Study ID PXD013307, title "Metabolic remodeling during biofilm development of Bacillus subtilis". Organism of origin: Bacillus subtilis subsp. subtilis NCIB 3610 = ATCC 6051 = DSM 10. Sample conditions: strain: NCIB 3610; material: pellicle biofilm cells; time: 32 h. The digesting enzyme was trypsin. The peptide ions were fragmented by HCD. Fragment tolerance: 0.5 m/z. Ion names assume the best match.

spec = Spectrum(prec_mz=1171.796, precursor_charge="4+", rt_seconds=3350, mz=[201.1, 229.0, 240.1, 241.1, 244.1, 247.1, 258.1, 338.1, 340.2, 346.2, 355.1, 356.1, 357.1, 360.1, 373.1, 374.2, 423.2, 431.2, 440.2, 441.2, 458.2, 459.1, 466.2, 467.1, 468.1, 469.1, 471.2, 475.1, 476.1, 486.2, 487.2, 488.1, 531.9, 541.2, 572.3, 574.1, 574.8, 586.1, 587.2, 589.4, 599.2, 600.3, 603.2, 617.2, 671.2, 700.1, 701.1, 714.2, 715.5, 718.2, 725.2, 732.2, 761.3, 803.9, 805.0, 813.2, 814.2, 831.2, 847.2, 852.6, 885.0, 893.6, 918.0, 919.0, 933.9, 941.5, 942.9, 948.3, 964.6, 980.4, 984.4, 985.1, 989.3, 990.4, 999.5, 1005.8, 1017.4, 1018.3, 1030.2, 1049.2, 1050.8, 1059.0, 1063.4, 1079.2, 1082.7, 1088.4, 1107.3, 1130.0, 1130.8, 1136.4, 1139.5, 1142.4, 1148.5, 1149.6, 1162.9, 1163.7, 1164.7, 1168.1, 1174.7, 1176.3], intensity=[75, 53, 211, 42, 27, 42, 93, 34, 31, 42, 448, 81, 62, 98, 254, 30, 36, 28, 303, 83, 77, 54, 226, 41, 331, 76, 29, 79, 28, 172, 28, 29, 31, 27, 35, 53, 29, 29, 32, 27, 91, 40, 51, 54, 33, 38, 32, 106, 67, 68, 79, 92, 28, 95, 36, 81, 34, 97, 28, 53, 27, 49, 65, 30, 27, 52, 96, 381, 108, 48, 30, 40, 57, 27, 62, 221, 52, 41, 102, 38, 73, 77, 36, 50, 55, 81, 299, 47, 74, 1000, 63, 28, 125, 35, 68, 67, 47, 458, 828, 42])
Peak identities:
m/z 338.1: y2
m/z 466.2: y3
m/z 725.2: y6
m/z 948.3: y16^2
m/z 1030.2: y26^3
m/z 258.1: b2
m/z 373.1: b3
m/z 486.2: b4
m/z 617.2: b5
m/z 732.2: b6
m/z 831.2: b7
m/z 1017.4: b8
m/z 240.1: b2-H2O
m/z 355.1: b3-H2O
m/z 468.1: b4-H2O
m/z 599.2: b5-H2O
m/z 714.2: b6-H2O
m/z 374.2: b3 isotope
m/z 467.1: y3 isotope
m/z 487.2: b4 isotope
m/z 1018.3: b8 isotope
Proposed sequence: EQDIMDVWFDSGSSHQAVLEERDDLVRPADLYLEGSDQYR (prob. 99%)
Modified residues: none
Chemical formula: C202H303N55O72S
Calculated mass: 4683.1460 Da
Matched intensity: 30%
Cleavages seen: 12 of 39
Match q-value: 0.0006
Species: Bacillus subtilis
Order not fixed by the main ion series: E1-Q2, F9-S14, H15-D24, L25-E34, G35-D37, Y39-R40